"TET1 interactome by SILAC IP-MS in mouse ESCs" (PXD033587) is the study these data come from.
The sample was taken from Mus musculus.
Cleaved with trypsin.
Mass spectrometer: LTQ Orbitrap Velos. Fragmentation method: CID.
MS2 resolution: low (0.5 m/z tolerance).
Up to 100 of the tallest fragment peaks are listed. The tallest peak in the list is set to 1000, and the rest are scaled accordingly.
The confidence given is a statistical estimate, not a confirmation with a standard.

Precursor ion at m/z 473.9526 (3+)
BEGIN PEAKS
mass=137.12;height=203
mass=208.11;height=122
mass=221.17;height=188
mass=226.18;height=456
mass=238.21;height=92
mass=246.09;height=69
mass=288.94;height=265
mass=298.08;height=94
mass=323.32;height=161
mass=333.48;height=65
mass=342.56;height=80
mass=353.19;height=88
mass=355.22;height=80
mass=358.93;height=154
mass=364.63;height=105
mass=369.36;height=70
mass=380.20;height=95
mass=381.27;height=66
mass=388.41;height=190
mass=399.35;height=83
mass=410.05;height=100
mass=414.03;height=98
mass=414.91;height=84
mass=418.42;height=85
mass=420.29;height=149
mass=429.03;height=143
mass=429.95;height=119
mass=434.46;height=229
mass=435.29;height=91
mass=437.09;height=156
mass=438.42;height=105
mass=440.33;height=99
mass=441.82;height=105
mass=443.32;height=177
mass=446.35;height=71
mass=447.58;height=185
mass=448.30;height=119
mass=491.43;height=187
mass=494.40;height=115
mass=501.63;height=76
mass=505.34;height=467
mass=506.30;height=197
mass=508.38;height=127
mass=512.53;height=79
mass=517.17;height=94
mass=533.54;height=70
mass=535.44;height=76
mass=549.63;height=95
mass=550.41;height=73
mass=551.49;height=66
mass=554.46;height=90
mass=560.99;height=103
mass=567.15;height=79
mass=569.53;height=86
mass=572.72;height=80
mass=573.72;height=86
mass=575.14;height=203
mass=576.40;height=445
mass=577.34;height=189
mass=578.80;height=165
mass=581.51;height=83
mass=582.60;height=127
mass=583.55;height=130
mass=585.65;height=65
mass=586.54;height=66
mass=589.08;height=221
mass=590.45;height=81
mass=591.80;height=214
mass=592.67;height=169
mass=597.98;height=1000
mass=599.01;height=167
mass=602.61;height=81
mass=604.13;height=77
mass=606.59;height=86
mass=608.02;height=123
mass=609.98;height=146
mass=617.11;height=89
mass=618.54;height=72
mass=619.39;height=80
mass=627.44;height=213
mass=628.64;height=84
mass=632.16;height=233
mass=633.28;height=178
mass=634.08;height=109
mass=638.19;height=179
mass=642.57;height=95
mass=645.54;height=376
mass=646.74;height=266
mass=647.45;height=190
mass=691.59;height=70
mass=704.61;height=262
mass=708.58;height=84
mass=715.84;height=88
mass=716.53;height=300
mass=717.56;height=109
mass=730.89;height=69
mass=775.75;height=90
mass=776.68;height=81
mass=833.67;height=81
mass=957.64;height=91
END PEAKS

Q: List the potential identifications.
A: AR[+10.0083]PVAAQAGK[+8.0142]PEAK[+8.0142] (prob. 99%)

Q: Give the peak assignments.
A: y2 (226.18), b2 (238.21), b6²⁺ (288.94), y3 (355.22), y7²⁺ (358.93), b8²⁺ (388.41), b4 (434.46), b4 isotope (435.29), b5 (505.34), b5 isotope (506.30), b11²⁺ (533.54), b6 (576.40), b6 isotope (577.34), b12²⁺ (597.98), y6 (645.54), b7 (704.61), y7 (716.53), y7 isotope (717.56)